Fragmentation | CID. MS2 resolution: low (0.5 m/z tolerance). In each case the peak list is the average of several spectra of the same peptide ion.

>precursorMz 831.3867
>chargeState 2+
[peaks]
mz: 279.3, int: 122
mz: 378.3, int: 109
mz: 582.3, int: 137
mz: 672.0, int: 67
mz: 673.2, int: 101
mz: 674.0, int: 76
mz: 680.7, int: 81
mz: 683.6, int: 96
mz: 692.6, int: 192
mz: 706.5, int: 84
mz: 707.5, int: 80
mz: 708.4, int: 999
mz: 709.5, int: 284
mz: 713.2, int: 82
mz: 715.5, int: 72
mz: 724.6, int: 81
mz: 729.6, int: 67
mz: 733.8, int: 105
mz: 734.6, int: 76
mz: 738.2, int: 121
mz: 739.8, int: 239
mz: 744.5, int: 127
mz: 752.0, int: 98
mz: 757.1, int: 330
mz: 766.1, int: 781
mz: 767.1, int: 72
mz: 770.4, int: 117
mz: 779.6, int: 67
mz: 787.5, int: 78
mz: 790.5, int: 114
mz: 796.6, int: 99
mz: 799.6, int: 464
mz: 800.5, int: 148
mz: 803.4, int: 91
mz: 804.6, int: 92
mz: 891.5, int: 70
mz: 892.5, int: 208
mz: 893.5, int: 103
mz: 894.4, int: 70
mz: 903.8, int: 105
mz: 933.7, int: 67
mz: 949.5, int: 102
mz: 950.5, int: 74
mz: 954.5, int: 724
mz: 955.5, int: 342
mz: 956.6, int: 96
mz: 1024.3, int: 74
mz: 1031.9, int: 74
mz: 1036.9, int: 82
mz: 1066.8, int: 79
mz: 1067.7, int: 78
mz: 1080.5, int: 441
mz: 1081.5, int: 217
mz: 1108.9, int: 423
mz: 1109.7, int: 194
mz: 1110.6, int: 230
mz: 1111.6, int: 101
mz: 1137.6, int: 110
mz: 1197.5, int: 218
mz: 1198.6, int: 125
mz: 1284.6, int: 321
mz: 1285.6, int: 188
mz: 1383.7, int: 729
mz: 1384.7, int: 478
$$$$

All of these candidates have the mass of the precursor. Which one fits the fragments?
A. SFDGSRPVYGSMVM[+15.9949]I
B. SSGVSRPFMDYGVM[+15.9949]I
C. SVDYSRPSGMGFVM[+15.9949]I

Which one? C, SVDYSRPSGMGFVM[+15.9949]I.

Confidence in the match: confident, 99%
Labelled peaks:
y(2)	279.3
y(3)	378.3
y(5)	582.3
y(7)	770.4
y(9)	954.5
y(10)	1110.6
y(11)	1197.5
b(6)	708.4
b(8)	892.5
b(9)	949.5
b(10)	1080.5
b(11)	1137.6
b(12)	1284.6
b(13)	1383.7
b(13)(2+)	692.6
b(14)(2+)	766.1
y(12)-H2O(2+)	672.0
y(13)-H2O(2+)	729.6
b(7)-H2O	787.5
b(6) isotope	709.5
b(8) isotope	893.5
b(9) isotope	950.5
y(9) isotope	955.5
b(10) isotope	1081.5
y(10) isotope	1111.6
y(11) isotope	1198.6
b(12) isotope	1285.6
b(13) isotope	1384.7